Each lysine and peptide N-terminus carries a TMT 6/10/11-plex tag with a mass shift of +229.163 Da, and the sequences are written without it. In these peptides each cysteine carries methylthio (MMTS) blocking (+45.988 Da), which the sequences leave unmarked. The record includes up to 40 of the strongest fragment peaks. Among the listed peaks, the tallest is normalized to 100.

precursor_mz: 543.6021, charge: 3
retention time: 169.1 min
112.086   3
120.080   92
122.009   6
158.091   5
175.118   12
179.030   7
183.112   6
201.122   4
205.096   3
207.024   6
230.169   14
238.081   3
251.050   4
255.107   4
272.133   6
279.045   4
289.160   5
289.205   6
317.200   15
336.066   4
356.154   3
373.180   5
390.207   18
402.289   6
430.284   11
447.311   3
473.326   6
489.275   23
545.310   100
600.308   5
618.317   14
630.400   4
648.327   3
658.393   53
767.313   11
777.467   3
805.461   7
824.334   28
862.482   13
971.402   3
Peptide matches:
* SLDLFGCEVTNR	99%
Calculated monoisotopic mass: 1627.7901 Da | Bonds covered: 11 of 11
Identified fragments: 112.086 [R-NH3 immonium], 120.080 [F immonium], 158.091 [y1-NH3], 175.118 [y1], 179.030 [int(GC-CO)], 183.112 [int(VT-H2O)], 201.122 [int(VT)], 205.096 [int(FG)], 207.024 [int(GC)], 230.169 [tag ion], 251.050 [int(CE-CO)], 272.133 [y2-NH3], 279.045 [int(CE)], 289.160 [y2], 289.205 [a1], 317.200 [b1], 336.066 [int(GCE)], 373.180 [y3-NH3], 390.207 [y3], 402.289 [a2], 430.284 [b2], 489.275 [y4], 545.310 [b3], 600.308 [y5-H2O], 618.317 [y5], 630.400 [a4], 658.393 [b4], 767.313 [y6], 777.467 [a5], 805.461 [b5], 824.334 [y7], 862.482 [b6], 971.402 [y8]

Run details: The study's record names Mus musculus and Rattus norvegicus. Proteolytic enzyme: trypsin. Acquisition instrument: Q Exactive HF.